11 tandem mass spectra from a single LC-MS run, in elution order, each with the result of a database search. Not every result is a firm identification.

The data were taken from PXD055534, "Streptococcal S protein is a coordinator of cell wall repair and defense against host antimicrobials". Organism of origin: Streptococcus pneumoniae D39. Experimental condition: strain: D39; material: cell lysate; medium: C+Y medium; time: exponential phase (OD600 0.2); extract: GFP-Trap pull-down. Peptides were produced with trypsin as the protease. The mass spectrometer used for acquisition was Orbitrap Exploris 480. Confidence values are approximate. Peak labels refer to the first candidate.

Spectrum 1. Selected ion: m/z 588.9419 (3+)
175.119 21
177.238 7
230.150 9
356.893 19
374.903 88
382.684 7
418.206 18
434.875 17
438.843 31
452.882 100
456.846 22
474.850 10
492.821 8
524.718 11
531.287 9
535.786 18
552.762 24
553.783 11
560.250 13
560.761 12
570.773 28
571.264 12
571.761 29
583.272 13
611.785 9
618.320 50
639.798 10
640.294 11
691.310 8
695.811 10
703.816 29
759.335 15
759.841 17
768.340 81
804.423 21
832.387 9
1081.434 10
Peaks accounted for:
ion	m/z
y1	175.119
y3	418.206
y4	531.287
y5	618.320
y7	804.423
y10²⁺	571.264
y11²⁺	639.798
y12²⁺	703.816
y13²⁺	768.340
y14²⁺	832.387
b2	230.150
b9²⁺	524.718
y13-H2O²⁺	759.335
p-NH3³⁺	583.272
y11²⁺ iso1	640.294
y13-H2O²⁺ iso1	759.841
ID: TKEQHEADSVSLQDR + a sodium ion in place of a proton (+21.982 Da) (site open), probability 90%
Protein's organism: Streptococcus pneumoniae | Observed mass: 1763.804 Da

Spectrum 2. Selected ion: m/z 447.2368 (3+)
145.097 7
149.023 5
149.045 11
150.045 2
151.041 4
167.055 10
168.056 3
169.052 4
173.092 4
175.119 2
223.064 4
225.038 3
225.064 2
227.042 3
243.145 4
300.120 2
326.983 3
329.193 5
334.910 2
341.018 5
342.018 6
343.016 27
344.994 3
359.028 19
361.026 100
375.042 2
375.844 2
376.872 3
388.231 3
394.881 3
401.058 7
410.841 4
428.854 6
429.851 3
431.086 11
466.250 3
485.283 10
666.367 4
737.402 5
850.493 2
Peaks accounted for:
ion	m/z
y1	175.119
y3	329.193
y4	466.250
y6	666.367
y7	737.402
y8	850.493
b2	173.092
a2	145.097
ID: TATSEIASLHPGR, probability 90%
PTMs: none | Intensity explained: 10% | Protein's organism: Streptococcus pneumoniae | Observed mass: 1338.689 Da | Stretches of unproven order: T1-A2, T3-E5, S8-L9, P11-G12

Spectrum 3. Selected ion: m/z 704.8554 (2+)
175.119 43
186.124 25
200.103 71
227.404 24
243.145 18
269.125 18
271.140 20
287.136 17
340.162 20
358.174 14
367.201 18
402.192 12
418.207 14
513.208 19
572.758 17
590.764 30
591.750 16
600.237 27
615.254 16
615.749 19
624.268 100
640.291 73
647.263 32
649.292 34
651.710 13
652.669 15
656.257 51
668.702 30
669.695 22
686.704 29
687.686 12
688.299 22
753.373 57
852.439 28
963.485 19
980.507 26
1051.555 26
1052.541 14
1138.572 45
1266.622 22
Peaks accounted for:
ion	m/z
y3	367.201
y6	640.291
y7	753.373
y8	852.439
y9	980.507
y10	1051.555
y11	1138.572
y13	1266.622
b3	200.103
b4	271.140
b5	358.174
y8-NH3²⁺	418.207
y9-NH3	963.485
b5-H2O	340.162
a4	243.145
internal GK	186.124
internal SAQ-H2O	269.125
internal SAQ	287.136
ID: AAGASAQVLGSEGKY, probability 99%
PTMs: none | Intensity explained: 47% | Protein's organism: Streptococcus pneumoniae | Observed mass: 1407.696 Da | Stretches of unproven order: G10-E12, G13-Y15

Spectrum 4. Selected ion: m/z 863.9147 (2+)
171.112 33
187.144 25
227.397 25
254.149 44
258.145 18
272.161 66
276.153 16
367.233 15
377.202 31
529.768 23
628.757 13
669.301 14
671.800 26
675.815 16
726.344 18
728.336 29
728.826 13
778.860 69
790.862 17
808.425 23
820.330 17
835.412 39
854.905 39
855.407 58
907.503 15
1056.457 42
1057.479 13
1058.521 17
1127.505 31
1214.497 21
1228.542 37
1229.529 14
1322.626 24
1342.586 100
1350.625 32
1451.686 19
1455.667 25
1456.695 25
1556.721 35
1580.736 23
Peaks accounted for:
ion	m/z
y2	276.153
y3	377.202
y5	669.301
y6	820.330
y8	1056.457
y9	1127.505
y10	1228.542
y11	1342.586
y11²⁺	671.800
y12	1455.667
y12²⁺	728.336
y13	1556.721
y13²⁺	778.860
y14²⁺	835.412
b2	171.112
b3	272.161
b8	808.425
b9	907.503
b10	1058.521
b10²⁺	529.768
b12	1350.625
b12²⁺	675.815
b13	1451.686
b13²⁺	726.344
b14	1580.736
b14²⁺	790.862
y2-H2O	258.145
b3-H2O	254.149
b4-H2O	367.233
a12	1322.626
p-H2O²⁺	854.905
p-NH3²⁺	855.407
ID: GITINTAHVEYETEK with a sodium ion in place of a proton (+21.982 Da) (unlocalised), probability 90%
Protein's organism: Streptococcus pneumoniae | Observed mass: 1725.815 Da

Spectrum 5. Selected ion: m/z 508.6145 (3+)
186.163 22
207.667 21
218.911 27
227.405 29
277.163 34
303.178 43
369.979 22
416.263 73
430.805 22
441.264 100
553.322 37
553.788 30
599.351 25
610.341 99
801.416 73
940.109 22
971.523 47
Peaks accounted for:
ion	m/z
y2	303.178
y3	416.263
y4	553.322
y4²⁺	277.163
y5	610.341
y11³⁺	441.264
b7	801.416
b9	971.523
ID: SDLRVTELGHIQR, probability 90%
PTMs: none | Intensity explained: 70% | Protein's organism: Streptococcus pneumoniae | Observed mass: 1522.822 Da | Stretches of unproven order: S1-D2, L3-E7, Q12-R13

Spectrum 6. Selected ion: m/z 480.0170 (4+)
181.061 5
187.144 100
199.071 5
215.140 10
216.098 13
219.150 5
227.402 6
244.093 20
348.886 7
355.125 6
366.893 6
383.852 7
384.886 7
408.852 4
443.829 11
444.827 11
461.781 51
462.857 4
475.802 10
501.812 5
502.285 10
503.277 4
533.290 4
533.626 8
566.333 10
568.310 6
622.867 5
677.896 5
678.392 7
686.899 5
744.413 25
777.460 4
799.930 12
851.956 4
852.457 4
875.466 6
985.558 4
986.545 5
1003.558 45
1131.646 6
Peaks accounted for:
ion	m/z
y6	777.460
y8	1003.558
y8²⁺	502.285
y9	1131.646
y9²⁺	566.333
y10²⁺	622.867
y11²⁺	686.899
y12²⁺	744.413
y14²⁺	851.956
y14³⁺	568.310
b2	215.140
y8-H2O	985.558
y8-NH3	986.545
y11-H2O²⁺	677.896
y11-NH3²⁺	678.392
y13-NH3²⁺	799.930
a2	187.144
internal SQ	216.098
internal QD	244.093
y14²⁺ iso1	852.457
ID: TISQDQIKPELDRVFK, probability 90%
PTMs: none | Intensity explained: 64% | Protein's organism: Streptococcus pneumoniae | Observed mass: 1916.039 Da | Stretches of unproven order: T1-I2, S3-Q4, P9-E10, L11-K16

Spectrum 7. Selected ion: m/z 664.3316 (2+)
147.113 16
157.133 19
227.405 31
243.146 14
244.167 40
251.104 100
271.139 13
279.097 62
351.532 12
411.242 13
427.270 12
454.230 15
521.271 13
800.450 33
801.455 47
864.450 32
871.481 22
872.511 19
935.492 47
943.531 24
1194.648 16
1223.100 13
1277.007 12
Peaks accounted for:
ion	m/z
y1	147.113
y2	244.167
y4	521.271
y7	864.450
y8	935.492
b2	279.097
a2	251.104
ID: DYIATIENYPK at M+1, probability 99%
PTMs: none | Intensity explained: 50% | Protein's organism: Streptococcus pneumoniae | Observed mass: 1326.649 Da (M+1 peak) | Stretches of unproven order: D1-Y2, T5-E7, N8-Y9

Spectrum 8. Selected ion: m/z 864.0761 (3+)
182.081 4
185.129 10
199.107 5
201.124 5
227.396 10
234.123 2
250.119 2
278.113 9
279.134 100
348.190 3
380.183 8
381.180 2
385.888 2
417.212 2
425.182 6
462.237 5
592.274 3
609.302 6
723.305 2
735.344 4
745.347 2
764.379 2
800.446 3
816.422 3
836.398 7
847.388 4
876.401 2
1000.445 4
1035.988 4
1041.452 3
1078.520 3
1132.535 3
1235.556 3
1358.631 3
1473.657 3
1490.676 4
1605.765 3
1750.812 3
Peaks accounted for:
ion	m/z
y1	182.081
y2	279.134
y3	380.183
b2	185.129
b3	348.190
b4	462.237
b5	609.302
b5-NH3	592.274
b7-NH3	836.398
b15-H2O	1750.812
b15-NH3²⁺	876.401
internal TP	199.107
internal YN-CO	250.119
internal YN	278.113
internal YNF	425.182
ID: AIYNFMLDEHGKEGYTEVITPY, probability 90%
PTMs: none | Intensity explained: 70% | Protein's organism: Streptococcus pneumoniae | Observed mass: 2589.206 Da | Stretches of unproven order: A1-I2, M6-I19

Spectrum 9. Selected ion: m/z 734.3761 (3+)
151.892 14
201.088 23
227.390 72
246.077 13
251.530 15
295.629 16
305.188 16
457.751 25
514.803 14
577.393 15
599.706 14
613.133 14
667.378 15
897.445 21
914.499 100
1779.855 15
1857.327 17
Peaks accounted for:
ion	m/z
y3	305.188
y9	914.499
y9²⁺	457.751
b2	201.088
b10	897.445
b18-NH3	1779.855
ID: AEETGGPALAFELPNGEIVTGK at M+1, probability 60%; or other, probability 40%
Observed mass: 2200.106 Da (M+1 peak)

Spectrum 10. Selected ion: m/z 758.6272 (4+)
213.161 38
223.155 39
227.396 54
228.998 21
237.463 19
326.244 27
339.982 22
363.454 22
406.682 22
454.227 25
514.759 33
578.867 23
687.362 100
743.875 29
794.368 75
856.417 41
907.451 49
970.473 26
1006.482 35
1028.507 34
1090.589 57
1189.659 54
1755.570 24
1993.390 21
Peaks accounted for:
ion	m/z
y6	687.362
y9	1028.507
y9²⁺	514.759
y15²⁺	856.417
y17²⁺	970.473
b7	794.368
b8	907.451
b8²⁺	454.227
a2	223.155
internal VL	213.161
internal VLL	326.244
ID: HIDEEAVLLAIDPEKDVDGFHPLNMGR at M+1, probability 60%; or other, probability 40%
Observed mass: 3030.480 Da (M+1 peak)

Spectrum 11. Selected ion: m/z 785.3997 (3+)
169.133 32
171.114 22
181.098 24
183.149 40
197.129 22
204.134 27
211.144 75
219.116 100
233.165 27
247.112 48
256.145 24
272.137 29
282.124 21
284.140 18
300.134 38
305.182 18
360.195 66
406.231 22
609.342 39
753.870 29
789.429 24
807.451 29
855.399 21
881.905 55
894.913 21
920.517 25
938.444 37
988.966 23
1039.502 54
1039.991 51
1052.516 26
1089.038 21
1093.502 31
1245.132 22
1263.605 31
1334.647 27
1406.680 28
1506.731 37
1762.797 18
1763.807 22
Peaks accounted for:
ion	m/z
y7	855.399
y9	1093.502
y11	1263.605
y12	1334.647
y14	1506.731
y14²⁺	753.870
b2	247.112
b3	360.195
y3-NH3	406.231
a2	219.116
ID: M(+15.99)VLLEFVTAAGITHGMDELYK, probability 90%
PTMs: oxidation on M1 | Intensity explained: 31% | Protein's organism: Aequorea victoria | Observed mass: 2353.177 Da | Stretches of unproven order: M1-V2, L4-V7, T8-A9, G11-I12, T13-H14, G15-K21